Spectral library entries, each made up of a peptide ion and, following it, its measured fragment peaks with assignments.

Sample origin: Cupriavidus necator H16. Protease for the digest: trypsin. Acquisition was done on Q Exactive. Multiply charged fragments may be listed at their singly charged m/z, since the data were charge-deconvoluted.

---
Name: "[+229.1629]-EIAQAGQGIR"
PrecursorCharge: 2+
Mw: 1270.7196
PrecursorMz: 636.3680
msms:
  101.072: 5  # Imm-Q
  102.056: 2  # Imm-E
  110.072: 2
  112.088: 3  # Imm-R-NH3
  113.072: 2
  115.087: 2
  116.072: 2
  120.082: 3
  136.076: 4
  141.103: 2
  143.119: 3
  157.098: 2
  158.093: 5  # y1-NH3
  168.077: 3
  169.098: 3
  171.114: 2
  173.150: 4
  175.120: 17  # y1
  183.089: 2
  185.093: 2
  186.088: 2
  186.154: 3
  199.051: 2
  230.171: 29  # whole tag
  232.142: 2
  271.175: 2  # y2-NH3
  328.200: 2  # y3-NH3
  331.219: 7  # a1
  358.230: 2
  359.214: 12  # b1
  376.278: 12
  378.681: 2
  418.251: 6
  433.301: 1
  442.712: 3
  444.305: 2  # a2
  460.281: 2
  472.299: 5  # b2
  489.362: 3
  492.771: 3
  507.234: 2
  543.335: 6  # b3
  554.363: 4
  561.293: 1
  590.282: 3
  601.343: 2  # y6
  671.395: 9  # b4
  719.416: 2
  729.405: 2  # y7
  742.433: 7  # b5
  799.454: 3  # b6
  800.441: 8  # y8
  913.524: 8  # y9
  927.515: 3  # b7
  984.530: 4  # b8
  1042.564: 4
  1099.583: 3
  1115.483: 2
  1117.610: 43
  1155.690: 5
  1206.717: 6
  1252.625: 2
  1254.707: 2
  1271.731: 100  # prec
Assignment confidence: firm, 99%

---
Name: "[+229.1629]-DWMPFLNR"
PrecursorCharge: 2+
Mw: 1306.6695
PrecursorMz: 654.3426
msms:
  101.072: 3
  102.056: 4
  110.072: 7
  112.088: 8  # Imm-R-NH3
  115.087: 3
  116.071: 5
  120.081: 15  # Imm-F
  136.076: 6
  141.103: 2
  158.093: 9  # y1-NH3
  159.092: 10  # Imm-W
  173.150: 5
  175.120: 36  # y1
  183.114: 2
  186.154: 6
  188.160: 2
  201.124: 3
  217.135: 9  # internal PF-CO
  228.135: 3  # internal LN
  230.171: 42  # whole tag
  238.083: 3
  245.129: 12  # internal PF
  247.197: 4
  248.182: 3
  255.109: 4
  272.136: 9  # y2-NH3
  273.213: 10
  289.163: 4  # y2
  315.261: 2
  317.666: 3
  343.256: 5
  345.198: 36  # b1
  358.213: 6  # internal PFL
  376.277: 11
  385.221: 4  # y3-NH3
  447.312: 4
  472.256: 3  # internal PFLN
  503.283: 11  # a2
  531.278: 21  # b2
  547.293: 3
  576.394: 2
  586.321: 11
  586.334: 2
  612.317: 3
  629.340: 9  # y5-NH3
  634.323: 7  # a3
  645.834: 5  # prec-NH3++
  646.371: 19  # y5
  662.318: 44  # b3
  759.372: 10  # b4
  777.410: 7  # y6
  862.383: 4
  878.444: 7  # a5
  906.441: 19  # b5
  934.367: 8
  946.461: 2  # y7-NH3
  963.488: 39  # y7
  1019.524: 3  # b6
  1078.515: 6
  1100.689: 4
  1133.554: 2
  1136.528: 3
  1153.557: 56
  1307.676: 100  # prec
Assignment confidence: firm, 99%

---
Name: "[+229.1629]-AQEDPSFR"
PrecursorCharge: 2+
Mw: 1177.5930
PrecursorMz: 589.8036
msms:
  101.072: 1  # Imm-Q
  112.088: 4  # Imm-R-NH3
  113.072: 1
  115.087: 3
  116.071: 2
  120.082: 12  # Imm-F
  157.098: 2  # internal PS-CO
  157.109: 1  # y1-H2O
  158.093: 9  # y1-NH3
  167.082: 2  # internal PS-H2O
  171.994: 1
  173.150: 4
  175.120: 26  # y1
  185.093: 4  # internal PS
  186.154: 3
  190.098: 3
  207.114: 2  # internal SF-CO
  230.171: 23  # whole tag
  235.109: 2  # internal SF
  242.149: 1
  255.145: 2
  262.156: 2
  272.173: 4
  273.213: 6  # a1
  301.208: 11  # b1
  305.162: 7  # y2-NH3
  314.151: 2  # internal PSF-H2O
  322.188: 3  # y2
  332.161: 1  # internal PSF
  349.188: 2
  376.277: 2
  392.194: 3  # y3-NH3
  401.272: 2  # a2
  429.267: 8  # b2
  446.242: 2
  453.232: 3
  458.252: 1
  476.264: 2
  488.263: 5  # y4-H2O
  489.246: 9  # y4-NH3
  506.274: 100  # y4
  530.315: 4  # a3
  558.310: 10  # b3
  575.337: 1
  601.351: 7
  656.309: 1  # b4-NH3
  672.334: 1
  673.336: 63  # b4
  814.416: 2
  829.425: 2  # a6
  839.409: 2  # b6-H2O
  857.422: 4  # b6
  878.400: 1  # y7
  949.435: 2
  976.494: 1
  1006.454: 2
  1021.493: 1
  1024.478: 15
  1073.647: 2
  1159.591: 2
  1177.795: 4
  1178.600: 22  # prec
Assignment confidence: firm, 99%

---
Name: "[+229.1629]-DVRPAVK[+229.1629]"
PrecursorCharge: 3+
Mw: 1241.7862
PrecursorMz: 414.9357
msms:
  102.056: 3
  110.072: 8
  112.088: 6  # Imm-R-NH3
  115.087: 5
  133.087: 29
  140.082: 4
  141.066: 2
  141.103: 4
  143.119: 3
  158.093: 2
  159.077: 3
  169.098: 5
  173.150: 4
  175.120: 7
  177.113: 5
  186.154: 3
  197.129: 3
  207.118: 4
  222.158: 3
  230.171: 26  # whole tag
  239.151: 10
  256.178: 5
  273.214: 10
  276.168: 6
  315.260: 2
  329.241: 4
  343.256: 4
  345.198: 37  # b1
  376.277: 30  # y1
  413.227: 9
  442.324: 3
  443.269: 18
  447.315: 5
  461.293: 4
  475.346: 16  # y2
  489.318: 3
  534.347: 3
  542.351: 3
  546.383: 10  # y3
  558.346: 3
  572.374: 3  # a3
  583.341: 16  # b3-NH3
  600.369: 14  # b3
  643.436: 28  # y4
  673.416: 6
  680.395: 7  # b4-NH3
  715.384: 8
  743.489: 4
  744.487: 13
  751.431: 5  # b5-NH3
  786.469: 3
  799.539: 2  # y5
  827.532: 13
  839.533: 4
  898.607: 61  # y6
  932.565: 3
  934.557: 7
  1013.633: 5
  1070.651: 10
  1088.678: 67
  1116.675: 3
  1146.703: 2
  1183.750: 6
  1242.799: 100  # prec
Assignment confidence: firm, 99%

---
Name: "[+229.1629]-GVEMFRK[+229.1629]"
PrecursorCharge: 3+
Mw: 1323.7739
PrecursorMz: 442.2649
msms:
  102.056: 5  # Imm-E
  104.054: 10  # Imm-M
  112.088: 2  # Imm-R-NH3
  115.087: 2
  120.082: 23  # Imm-F
  134.077: 2
  143.119: 2
  158.093: 2
  173.151: 3
  175.120: 4
  186.154: 4
  221.161: 1
  229.167: 1
  230.171: 41  # whole tag
  251.122: 2
  287.151: 2
  287.193: 5  # b1
  305.162: 1
  313.245: 1
  330.271: 1
  358.267: 6  # a2
  376.277: 16  # y1
  386.261: 12  # b2
  453.229: 1
  473.330: 1
  487.310: 6  # a3
  515.305: 29  # b3
  515.352: 12  # y2-NH3
  618.350: 3  # a4
  646.345: 13  # b4
  655.369: 3
  662.421: 13  # y3-NH3
  738.362: 1
  765.417: 2  # a5
  793.410: 1  # b5
  793.461: 4  # y4-NH3
  795.383: 2
  810.434: 2
  810.489: 12  # y4
  812.408: 5
  813.406: 6
  921.518: 1  # y5-H2O
  922.498: 2  # y5-NH3
  939.531: 3  # y5
  941.504: 1
  949.515: 3  # b6
  967.527: 55
  997.521: 6
  1014.551: 9
  1016.545: 13
  1038.601: 2  # y6
  1042.542: 2
  1095.622: 9
  1135.616: 1
  1152.641: 18
  1169.666: 97
  1197.663: 4
  1228.689: 4
  1324.787: 100  # prec
Assignment confidence: firm, 99%